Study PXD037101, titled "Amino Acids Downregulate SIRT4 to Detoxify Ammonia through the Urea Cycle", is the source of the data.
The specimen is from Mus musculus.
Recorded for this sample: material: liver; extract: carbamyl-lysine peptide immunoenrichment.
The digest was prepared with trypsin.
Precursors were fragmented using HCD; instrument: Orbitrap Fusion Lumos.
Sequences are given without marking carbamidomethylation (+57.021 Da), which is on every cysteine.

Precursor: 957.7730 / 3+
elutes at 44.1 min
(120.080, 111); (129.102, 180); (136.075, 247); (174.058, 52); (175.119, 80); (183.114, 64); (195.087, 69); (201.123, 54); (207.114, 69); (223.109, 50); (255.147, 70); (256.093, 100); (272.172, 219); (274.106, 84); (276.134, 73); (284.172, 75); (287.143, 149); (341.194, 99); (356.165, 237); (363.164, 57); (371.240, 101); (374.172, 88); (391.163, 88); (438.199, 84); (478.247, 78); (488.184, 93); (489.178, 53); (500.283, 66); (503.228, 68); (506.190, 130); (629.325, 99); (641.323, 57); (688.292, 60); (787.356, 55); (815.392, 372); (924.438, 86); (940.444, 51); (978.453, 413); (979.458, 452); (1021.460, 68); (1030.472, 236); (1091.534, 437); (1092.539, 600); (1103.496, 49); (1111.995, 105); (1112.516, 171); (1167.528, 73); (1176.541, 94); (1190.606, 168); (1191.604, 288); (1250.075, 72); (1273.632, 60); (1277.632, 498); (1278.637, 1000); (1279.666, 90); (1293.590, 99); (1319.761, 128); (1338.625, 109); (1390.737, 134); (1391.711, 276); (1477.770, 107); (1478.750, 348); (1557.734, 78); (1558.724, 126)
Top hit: (ac)-MLSFQYPDVYRDETSVQEYHGHK (confidence 0.99)
Mods: acetylation on the N-terminus | Formula: C128H183N33O41S | Calculated mass: 2870.2970 Da | Bond coverage: 11 of 22 | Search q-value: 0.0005 | Source protein: Prolyl endopeptidase (Prep, Q9QUR6) | Position in protein: 1-23 | Taxon: Mus musculus
Identified fragments:
(120.080, 111) (imm F); (129.102, 180) (y1-H2O); (136.075, 247) (imm Y); (174.058, 52) (b1); (175.119, 80) (?); (183.114, 64) (?); (195.087, 69) (?); (201.123, 54) (?); (207.114, 69) (?); (223.109, 50) (?); (255.147, 70) (?); (256.093, 100) (?); (272.172, 219) (?); (274.106, 84) (?); (276.134, 73) (?); (284.172, 75) (y2); (287.143, 149) (b2); (341.194, 99) (y3); (356.165, 237) (b3-H2O); (363.164, 57) (int. SFQ); (371.240, 101) (?); (374.172, 88) (b3); (391.163, 88) (?); (438.199, 84) (?); (478.247, 78) (y4); (488.184, 93) (?); (489.178, 53) (?); (500.283, 66) (?); (503.228, 68) (b4-H2O); (506.190, 130) (?); (629.325, 99) (?); (641.323, 57) (y5); (688.292, 60) (?); (787.356, 55) (?); (815.392, 372) (?); (924.438, 86) (y15++); (940.444, 51) (?); (978.453, 413) (b16-H2O++); (979.458, 452) (y8-H2O); (1021.460, 68) (y17-H2O++); (1030.472, 236) (y17++); (1091.534, 437) (?); (1092.539, 600) (?); (1103.496, 49) (y18-NH3++); (1111.995, 105) (y18++); (1112.516, 171) (?); (1167.528, 73) (y19-NH3++); (1176.541, 94) (?); (1190.606, 168) (?); (1191.604, 288) (?); (1250.075, 72) (?); (1273.632, 60) (?); (1277.632, 498) (?); (1278.637, 1000) (?); (1279.666, 90) (?); (1293.590, 99) (?); (1319.761, 128) (?); (1338.625, 109) (?); (1390.737, 134) (?); (1391.711, 276) (?); (1477.770, 107) (?); (1478.750, 348) (?); (1557.734, 78) (b12); (1558.724, 126) (b12 M+1)